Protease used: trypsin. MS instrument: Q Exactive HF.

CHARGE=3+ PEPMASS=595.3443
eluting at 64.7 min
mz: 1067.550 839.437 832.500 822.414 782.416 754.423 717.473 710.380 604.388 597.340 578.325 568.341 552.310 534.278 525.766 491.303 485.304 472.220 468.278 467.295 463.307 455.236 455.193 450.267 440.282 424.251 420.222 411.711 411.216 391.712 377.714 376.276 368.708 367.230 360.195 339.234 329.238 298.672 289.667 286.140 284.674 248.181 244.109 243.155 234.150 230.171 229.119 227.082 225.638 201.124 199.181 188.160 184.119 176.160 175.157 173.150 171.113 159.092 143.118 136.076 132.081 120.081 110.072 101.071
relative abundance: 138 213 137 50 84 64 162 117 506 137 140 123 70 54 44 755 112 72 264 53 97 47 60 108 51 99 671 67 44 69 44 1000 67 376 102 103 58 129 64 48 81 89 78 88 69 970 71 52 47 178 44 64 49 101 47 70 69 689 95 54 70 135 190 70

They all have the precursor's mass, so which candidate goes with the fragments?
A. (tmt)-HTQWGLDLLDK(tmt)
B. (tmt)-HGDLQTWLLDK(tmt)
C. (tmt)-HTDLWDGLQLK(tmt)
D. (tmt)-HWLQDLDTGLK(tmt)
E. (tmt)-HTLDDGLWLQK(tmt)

A
Matched b and y ions: 15 for A, 9 for B, 4 for C, 4 for D and 4 for E.

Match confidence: 99%
Matched peaks: 376.28 y1, 491.30 y2, 604.39 y3, 717.47 y4, 832.50 y5, 367.23 b1, 184.12 b1++, 468.28 b2, 298.67 b3++, 782.42 b4, 391.71 b4++, 839.44 b5, 420.22 b5++, 1067.55 b7, 534.28 b7++, 450.27 b2-H2O, 225.64 b2-H2O++, 578.33 b3-H2O, 289.67 b3-H2O++, 822.41 b5-NH3, 411.22 b5-H2O++, 411.71 b5-NH3++, 525.77 b7-NH3++, 339.23 a1, 440.28 a2, 568.34 a3, 754.42 a4, 143.12 int. GL-CO, 171.11 int. GL, 201.12 int. LD-CO, 229.12 int. LD, 244.11 int. WG, 286.14 int. GLD, 472.22 int. WGLD, 101.07 Q immonium, 110.07 H immonium, 159.09 W immonium, 230.17 intact tag